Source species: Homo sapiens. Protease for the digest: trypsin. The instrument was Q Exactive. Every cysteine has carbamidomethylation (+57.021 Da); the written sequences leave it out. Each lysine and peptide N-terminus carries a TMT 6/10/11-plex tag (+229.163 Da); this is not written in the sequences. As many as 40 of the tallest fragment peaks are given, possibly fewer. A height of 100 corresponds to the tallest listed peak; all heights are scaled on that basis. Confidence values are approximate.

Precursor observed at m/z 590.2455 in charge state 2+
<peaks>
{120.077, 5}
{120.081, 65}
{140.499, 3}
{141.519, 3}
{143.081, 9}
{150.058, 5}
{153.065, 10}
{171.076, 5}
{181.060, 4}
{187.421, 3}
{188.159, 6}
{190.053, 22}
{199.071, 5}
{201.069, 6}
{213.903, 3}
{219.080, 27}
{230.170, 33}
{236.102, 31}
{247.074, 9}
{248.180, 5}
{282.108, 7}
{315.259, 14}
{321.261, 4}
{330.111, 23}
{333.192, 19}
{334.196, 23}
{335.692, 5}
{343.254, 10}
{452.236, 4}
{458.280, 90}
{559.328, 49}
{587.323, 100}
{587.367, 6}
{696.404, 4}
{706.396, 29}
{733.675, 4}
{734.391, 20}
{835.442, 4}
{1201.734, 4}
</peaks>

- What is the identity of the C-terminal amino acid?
  Methionine [M].

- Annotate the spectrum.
  150.06,y1 +M
343.25,b1 +I
458.28,b2 +D
587.32,b3 +E
734.39,b4 +F
219.08,y2-H3PO4
315.26,a1
559.33,a3
706.40,a4
120.08,Imm-F
230.17,cleaved tag

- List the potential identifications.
  IDEFES(+79.97)M
Conf.: very high, 99%

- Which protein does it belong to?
  Ermin (ERMN, Q8TAM6), residues 275 to 281 (shared; other genes: 1).

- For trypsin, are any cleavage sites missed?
  None were missed.

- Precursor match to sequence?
  Since the calculated m/z is 590.2458, the error works out to -0.4 ppm.